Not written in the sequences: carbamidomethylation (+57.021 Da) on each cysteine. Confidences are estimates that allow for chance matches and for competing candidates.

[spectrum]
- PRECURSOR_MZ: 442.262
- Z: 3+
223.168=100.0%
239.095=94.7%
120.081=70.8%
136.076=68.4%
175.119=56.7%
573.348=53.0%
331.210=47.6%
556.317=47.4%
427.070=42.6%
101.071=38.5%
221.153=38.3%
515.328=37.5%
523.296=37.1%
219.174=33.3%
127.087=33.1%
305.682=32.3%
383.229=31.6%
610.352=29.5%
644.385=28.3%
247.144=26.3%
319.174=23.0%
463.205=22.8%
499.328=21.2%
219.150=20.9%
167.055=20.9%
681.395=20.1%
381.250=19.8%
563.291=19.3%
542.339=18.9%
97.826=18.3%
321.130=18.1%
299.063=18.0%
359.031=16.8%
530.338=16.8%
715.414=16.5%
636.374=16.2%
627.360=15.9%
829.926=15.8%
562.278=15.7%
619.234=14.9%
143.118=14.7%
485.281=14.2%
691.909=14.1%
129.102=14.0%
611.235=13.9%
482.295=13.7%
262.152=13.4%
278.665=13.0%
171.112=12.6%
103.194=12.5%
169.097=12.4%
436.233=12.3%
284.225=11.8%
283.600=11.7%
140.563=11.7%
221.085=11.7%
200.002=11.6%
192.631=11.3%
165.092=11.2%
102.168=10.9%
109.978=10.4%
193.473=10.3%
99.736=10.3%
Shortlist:
1. TPALVQAAAK(+43.01)GVR | 0.90
Modifications: carbamylation on K10 | Chemical formula: C57H101N19O17 | Calculated mass: 1323.7623 Da | Explained intensity: 28% | Bonds covered: 7 of 12 | Protein: UDP-N-acetylmuramoylalanine--D-glutamate ligase (murD, Q9HVZ9) | Residues: 83-95 | Measured neutral mass: 1323.764 Da
Assigned peaks:
101.071: Imm-Q
171.112: a2+
175.119: y1+
278.665: y5-NH3++
331.210: y3+
381.250: internal PALV
383.229: b4+
482.295: b5+
485.281: y4-NH3+
556.317: y5-NH3+
573.348: y5+
610.352: b6+
627.360: y6-NH3+
644.385: y6+
681.395: b7+

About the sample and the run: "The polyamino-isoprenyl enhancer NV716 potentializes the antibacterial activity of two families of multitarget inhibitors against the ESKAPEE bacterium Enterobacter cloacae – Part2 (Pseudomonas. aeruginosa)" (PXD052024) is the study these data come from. Taxonomy: Pseudomonas aeruginosa BWHPSA046. The sample: strain: PAO1; material: total cell lysate; extract: streptavidin enrichment of desthiobiotin-clicked proteins. The proteins had been digested by trypsin. Measurements were performed with Q Exactive Plus as the instrument. Fragment m/z values are singly charged equivalents where a charge could be assigned, and as recorded otherwise.